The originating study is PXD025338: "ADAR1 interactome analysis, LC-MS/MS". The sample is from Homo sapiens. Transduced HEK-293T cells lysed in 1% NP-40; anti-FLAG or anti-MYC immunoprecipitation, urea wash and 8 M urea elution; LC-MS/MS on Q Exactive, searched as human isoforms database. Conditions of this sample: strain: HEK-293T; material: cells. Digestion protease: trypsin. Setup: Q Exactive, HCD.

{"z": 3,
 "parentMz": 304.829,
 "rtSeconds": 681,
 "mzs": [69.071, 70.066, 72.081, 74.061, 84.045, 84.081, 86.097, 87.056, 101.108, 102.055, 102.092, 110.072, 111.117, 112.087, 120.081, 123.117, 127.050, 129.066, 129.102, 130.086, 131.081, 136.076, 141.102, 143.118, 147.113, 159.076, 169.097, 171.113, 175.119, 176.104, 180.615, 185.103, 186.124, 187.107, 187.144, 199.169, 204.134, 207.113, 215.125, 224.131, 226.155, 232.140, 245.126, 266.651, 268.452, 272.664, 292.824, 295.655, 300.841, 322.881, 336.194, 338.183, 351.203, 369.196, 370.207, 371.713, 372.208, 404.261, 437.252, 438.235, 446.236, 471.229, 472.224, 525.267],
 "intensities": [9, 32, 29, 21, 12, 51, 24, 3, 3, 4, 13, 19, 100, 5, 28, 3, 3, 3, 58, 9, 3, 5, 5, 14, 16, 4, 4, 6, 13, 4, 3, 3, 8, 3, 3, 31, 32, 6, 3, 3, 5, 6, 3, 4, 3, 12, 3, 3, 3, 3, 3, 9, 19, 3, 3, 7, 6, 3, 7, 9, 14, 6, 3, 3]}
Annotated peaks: 147.113 -> y1 +K, 74.061 -> y1 2+, 204.134 -> y2 +G, 351.203 -> y3 +F, 176.104 -> y3 2+, 438.235 -> y4 +S, 525.267 -> y5 +S, 129.102 -> y1-H2O, 130.086 -> y1-NH3, 186.124 -> y2-H2O, 187.107 -> y2-NH3, 370.207 -> b4-H2O, 84.081 -> K-NH3 immonium, 101.108 -> K immonium, 120.081 -> F immonium
Match: TKGTSSFGK (prob. 90%)
Mods: none
Molecular formula: C39H65N11O14
Explained intensity: 36%
Precursor neutral mass: 911.465 Da
Order not shown by the fragments: T1-T4